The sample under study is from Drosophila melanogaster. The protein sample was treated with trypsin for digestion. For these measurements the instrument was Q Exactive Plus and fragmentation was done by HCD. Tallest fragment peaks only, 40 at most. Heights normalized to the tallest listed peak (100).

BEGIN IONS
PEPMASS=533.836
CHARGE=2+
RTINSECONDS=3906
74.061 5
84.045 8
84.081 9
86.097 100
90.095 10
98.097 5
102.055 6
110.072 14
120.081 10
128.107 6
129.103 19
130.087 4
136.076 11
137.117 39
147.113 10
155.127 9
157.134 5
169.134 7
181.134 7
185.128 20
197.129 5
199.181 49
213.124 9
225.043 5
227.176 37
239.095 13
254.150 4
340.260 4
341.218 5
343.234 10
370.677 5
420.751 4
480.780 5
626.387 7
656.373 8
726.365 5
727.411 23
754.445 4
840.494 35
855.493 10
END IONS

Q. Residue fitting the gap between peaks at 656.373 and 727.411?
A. The gap is 71.038, which matches alanine (A), residue mass 71.037.

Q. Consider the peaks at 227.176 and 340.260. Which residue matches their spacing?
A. gap=113.084; residue=leucine or isoleucine (L/I); residue mass=113.084

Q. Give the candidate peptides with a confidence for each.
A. LLLAQNAPVK
Certainty: 0.99

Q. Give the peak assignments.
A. 84.045: imm. Q-NH3, 84.081: imm. K-NH3, 86.097: imm. L/I, 129.103: y1-H2O, 130.087: y1-NH3, 147.113: y1, 157.134: int LA-CO, 169.134: int PV-CO, 185.128: int LA, 197.129: int PV, 199.181: a2, 227.176: b2, 340.260: b3, 343.234: y3, 420.751: y8(2+), 656.373: y6, 727.411: y7, 840.494: y8

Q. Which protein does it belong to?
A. Uncharacterized protein, isoform C (Dmel\CG5742, A0A0B4KFB5), residues 137 to 146.

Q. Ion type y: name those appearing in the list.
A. y1, y3, y6, y7 and y8.

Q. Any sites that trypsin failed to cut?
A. The peptide contains none.